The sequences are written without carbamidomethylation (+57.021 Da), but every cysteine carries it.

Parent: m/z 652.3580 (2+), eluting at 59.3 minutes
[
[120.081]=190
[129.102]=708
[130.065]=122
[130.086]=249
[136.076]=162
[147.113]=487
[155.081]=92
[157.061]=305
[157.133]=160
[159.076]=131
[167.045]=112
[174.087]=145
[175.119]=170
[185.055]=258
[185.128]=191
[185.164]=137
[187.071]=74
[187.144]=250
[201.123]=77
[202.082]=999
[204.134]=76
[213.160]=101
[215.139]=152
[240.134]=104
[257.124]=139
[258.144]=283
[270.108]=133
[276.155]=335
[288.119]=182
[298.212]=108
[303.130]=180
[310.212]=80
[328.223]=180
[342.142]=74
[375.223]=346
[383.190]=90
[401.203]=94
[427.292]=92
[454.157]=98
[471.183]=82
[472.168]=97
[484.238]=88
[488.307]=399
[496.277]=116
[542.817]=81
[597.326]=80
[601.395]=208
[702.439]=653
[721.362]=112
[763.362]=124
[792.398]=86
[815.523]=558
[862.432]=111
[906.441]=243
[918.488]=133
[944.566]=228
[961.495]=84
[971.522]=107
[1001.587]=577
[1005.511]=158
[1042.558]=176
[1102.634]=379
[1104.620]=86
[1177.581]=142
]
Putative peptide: SNTGEITILVEK
Match probability: 0.99
PTMs: none
Intensity explained: 69%
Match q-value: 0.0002
Protein match: Lysine--tRNA ligase (lysS, H9UDF1)
Location: 115-126
Organism: Fervidobacterium pennivorans
Order not fixed by the main ion series: S1-N2
Peak identities: 202.082 -> b2 | 129.102 -> y1-H2O | 702.439 -> y6 | 1001.587 -> y9 | 815.523 -> y7 | 147.113 -> y1 | 488.307 -> y4 | 1102.634 -> y10 | 375.223 -> y3 | 276.155 -> y2 | 258.144 -> y2-H2O | 185.055 -> b2-NH3 | 187.144 -> internal IT-CO | 130.086 -> y1-NH3 | 944.566 -> y8 | 601.395 -> y5 | 288.119 -> internal TGE | 328.223 -> internal ITI | 303.130 -> b3 | 215.139 -> internal IT | 174.087 -> a2 | 185.164 -> internal LV-CO | 270.108 -> internal TGE-H2O | 159.076 -> internal TG | 213.160 -> internal LV | 472.168 -> b5-NH3 | 401.203 -> internal TGEI | 427.292 -> internal TILV | 471.183 -> b5-H2O | 542.817 -> y10-H2O++ | 310.212 -> internal ITI-H2O | 342.142 -> b4-H2O | 187.071 -> internal GE

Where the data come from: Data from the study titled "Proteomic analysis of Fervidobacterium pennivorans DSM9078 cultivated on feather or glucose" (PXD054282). Sampled organism(s): Fervidobacterium pennivorans DSM 9078. Sample conditions: strain: DSM 9078; genome: CP003260. Enzyme: trypsin. Instrument of acquisition: Orbitrap Exploris 480.